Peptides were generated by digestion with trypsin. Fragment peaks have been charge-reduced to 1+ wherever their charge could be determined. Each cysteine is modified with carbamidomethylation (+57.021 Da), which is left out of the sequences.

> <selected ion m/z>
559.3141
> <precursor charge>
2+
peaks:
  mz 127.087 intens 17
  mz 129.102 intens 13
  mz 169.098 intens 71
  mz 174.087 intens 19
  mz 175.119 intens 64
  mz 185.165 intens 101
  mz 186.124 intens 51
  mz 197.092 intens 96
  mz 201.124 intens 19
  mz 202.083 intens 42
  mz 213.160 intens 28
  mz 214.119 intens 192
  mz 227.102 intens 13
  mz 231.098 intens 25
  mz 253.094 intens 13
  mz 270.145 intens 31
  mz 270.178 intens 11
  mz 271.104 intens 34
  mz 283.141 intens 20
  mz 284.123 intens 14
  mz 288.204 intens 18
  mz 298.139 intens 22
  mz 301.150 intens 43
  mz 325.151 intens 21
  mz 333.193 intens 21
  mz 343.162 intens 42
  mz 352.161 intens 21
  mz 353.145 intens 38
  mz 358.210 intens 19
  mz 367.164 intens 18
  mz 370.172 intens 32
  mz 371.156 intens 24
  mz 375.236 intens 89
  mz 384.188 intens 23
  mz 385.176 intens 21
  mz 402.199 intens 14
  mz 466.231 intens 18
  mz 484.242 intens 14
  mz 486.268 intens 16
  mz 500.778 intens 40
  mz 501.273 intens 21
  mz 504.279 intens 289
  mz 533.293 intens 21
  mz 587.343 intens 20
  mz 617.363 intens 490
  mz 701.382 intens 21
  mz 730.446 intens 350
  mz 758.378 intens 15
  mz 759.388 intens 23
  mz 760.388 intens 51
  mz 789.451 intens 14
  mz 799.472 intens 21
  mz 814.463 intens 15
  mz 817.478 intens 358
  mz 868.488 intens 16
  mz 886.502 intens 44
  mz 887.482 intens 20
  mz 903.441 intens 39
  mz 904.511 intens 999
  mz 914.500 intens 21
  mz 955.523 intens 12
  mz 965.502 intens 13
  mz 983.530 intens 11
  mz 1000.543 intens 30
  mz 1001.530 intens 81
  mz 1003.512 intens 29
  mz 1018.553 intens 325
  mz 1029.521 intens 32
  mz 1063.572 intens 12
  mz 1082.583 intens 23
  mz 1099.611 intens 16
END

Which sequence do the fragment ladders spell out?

In neutral form, the 2+ precursor at m/z 559.3141 has a mass of 1116.614 Da.

y series, C-terminal residue first, counted from water plus a proton (19.018):
y1 175.119: +156.101 = R
y2 288.204: +113.085 = L/I
y3 375.236: +87.032 = S
y4 504.279: +129.043 = E
y5 617.363: +113.084 = L/I
y6 730.446: +113.083 = L/I
y7 817.478: +87.032 = S
y8 904.511: +87.033 = S
y9 1018.553: +114.042 = N
From the last y ion to the intact peptide (MH+): 99.07 = V

b series, read from the N-terminus, starting from a proton (1.007):
b2 214.119: +213.112 = tentatively G + R, or N + V, order unknown
b3 301.150: +87.031 = S
b5 501.273: +200.123 = tentatively L/I + S, or T + V, order unknown

Peptide match VNSSLIESIR; calc. mass 1116.614 Da. The masses do not tell L from I, so that choice is not read from the ladders.

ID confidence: 0.99
Fragment ions:
  904.511 y8
  617.363 y5
  817.478 y7
  730.446 y6
  1018.553 y9
  504.279 y4
  214.119 b2
  197.092 b2-NH3
  375.236 y3
  1001.530 y9-NH3
  175.119 y1
  186.124 a2
  886.502 y8-H2O
  301.150 b3
  202.083 int NS
  500.778 y9-H2O^2
  370.172 b4-H2O
  1000.543 y9-H2O
  371.156 b4-NH3
  501.273 b5
  799.472 y7-H2O
  283.141 b3-H2O
  887.482 y8-NH3
  174.087 int NS-CO
  201.124 int SL
  358.210 y3-NH3
  288.204 y2
  486.268 y4-H2O
  402.199 int NSSL
  284.123 b3-NH3
  484.242 b5-NH3